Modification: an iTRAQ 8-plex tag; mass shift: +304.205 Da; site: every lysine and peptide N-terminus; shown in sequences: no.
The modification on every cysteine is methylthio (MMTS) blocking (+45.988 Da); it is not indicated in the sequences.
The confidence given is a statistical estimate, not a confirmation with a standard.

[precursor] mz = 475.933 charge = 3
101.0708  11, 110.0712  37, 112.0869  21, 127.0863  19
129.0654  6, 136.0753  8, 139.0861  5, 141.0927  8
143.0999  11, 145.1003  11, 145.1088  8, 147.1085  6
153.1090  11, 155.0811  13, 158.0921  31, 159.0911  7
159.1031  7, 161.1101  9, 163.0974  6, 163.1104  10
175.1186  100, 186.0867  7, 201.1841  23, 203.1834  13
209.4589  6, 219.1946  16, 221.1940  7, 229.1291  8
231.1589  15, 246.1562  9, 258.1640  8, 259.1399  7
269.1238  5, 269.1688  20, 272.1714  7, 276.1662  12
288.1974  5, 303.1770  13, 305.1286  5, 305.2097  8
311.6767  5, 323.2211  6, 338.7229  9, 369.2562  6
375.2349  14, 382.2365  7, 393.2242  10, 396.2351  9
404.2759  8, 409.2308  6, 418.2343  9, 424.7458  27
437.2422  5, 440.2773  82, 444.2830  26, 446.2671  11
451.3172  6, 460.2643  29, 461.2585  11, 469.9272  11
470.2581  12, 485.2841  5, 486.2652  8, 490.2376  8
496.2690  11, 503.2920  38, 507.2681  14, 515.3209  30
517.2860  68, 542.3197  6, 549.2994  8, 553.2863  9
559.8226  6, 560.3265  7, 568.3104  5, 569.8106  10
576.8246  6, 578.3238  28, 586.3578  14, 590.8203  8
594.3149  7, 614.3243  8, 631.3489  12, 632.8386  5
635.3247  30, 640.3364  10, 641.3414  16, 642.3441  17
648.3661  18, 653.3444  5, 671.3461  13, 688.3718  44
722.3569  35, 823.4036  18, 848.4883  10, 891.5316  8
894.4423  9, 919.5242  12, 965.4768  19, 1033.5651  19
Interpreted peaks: y1 at 175.1186, y2 at 246.1562, y3 at 393.2242, y4 at 507.2681, y6 at 635.3247, y7 at 722.3569, y8 at 823.4036, y9 at 894.4423, y10 at 965.4768, b1++ at 231.1589, b5++ at 396.2351, b6 at 848.4883, b6++ at 424.7458, b7 at 919.5242, b7++ at 460.2643, b8 at 1033.5651, b8++ at 517.2860, b9++ at 590.8203, y1-NH3 at 158.0921, y2-NH3 at 229.1291, y4-NH3 at 490.2376, b2-NH3 at 515.3209, b2-NH3++ at 258.1640, b3-NH3 at 586.3578, a7 at 891.5316, prec-H2O+++ at 469.9272, prec-NH3+++ at 470.2581, imm R-NH3 at 112.0869, cleaved tag at 305.2097
Best candidate: RAATSGANFAR, very strong, 99%
PTMs: only the fixed ones | Share of listed intensity explained: 41% | Bonds covered: 10 of 10 | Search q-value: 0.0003 | Neutral mass: 1424.777 Da

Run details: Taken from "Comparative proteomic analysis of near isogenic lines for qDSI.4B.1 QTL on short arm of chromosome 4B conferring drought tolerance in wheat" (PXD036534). Derived from Triticum aestivum. Experimental condition: strain: near-isogenic line pair qDSI.4B.1-8; material: flag leaf; time: 7 days after anthesis; fraction: 8. Proteins were subjected to digestion with trypsin. Instrument used: Q Exactive HF.